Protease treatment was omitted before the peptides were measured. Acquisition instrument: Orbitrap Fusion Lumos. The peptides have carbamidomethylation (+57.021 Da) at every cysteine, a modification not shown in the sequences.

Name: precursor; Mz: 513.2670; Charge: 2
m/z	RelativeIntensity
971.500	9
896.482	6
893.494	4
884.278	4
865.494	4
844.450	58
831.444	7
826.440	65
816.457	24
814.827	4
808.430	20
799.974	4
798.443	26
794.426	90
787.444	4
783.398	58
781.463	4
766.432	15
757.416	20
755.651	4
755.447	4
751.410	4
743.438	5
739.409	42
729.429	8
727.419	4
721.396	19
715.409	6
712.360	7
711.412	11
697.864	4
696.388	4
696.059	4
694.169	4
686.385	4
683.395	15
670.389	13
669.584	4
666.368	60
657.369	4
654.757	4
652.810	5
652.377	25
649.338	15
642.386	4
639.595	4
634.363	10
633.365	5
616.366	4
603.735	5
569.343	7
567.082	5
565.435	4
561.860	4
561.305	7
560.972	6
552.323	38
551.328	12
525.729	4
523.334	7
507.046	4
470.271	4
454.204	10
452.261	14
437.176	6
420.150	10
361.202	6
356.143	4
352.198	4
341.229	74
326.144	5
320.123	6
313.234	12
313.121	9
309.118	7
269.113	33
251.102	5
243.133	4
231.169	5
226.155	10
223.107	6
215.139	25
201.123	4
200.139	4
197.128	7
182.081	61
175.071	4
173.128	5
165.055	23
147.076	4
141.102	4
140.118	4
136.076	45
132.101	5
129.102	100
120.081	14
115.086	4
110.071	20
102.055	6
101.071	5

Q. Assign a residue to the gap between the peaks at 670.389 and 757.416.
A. With a residue mass of 87.032, serine (S) matches the gap of 87.027.

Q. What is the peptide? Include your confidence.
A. ELARVTSSY, 0.99

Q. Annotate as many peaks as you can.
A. 182.081 (y1); 269.113 (y2); 356.143 (y3); 712.360 (y6); 783.398 (y7); 896.482 (y8); 243.133 (b2); 470.271 (b4); 569.343 (b5); 670.389 (b6); 757.416 (b7); 844.450 (b8); 251.102 (y2-H2O); 452.261 (b4-H2O); 551.328 (b5-H2O); 652.377 (b6-H2O); 739.409 (b7-H2O); 826.440 (b8-H2O); 102.055 (a1); 215.139 (a2); 729.429 (a7); 816.457 (a8); 136.076 (Y immonium)
Probable second peptide in the scan: RAIPNNQVL, charge 2, m/z 512.80; its peaks: 132.101 (y1); 231.169 (y2); 341.229 (b3); 552.323 (b5); 666.368 (b6); 794.426 (b7); 893.494 (b8)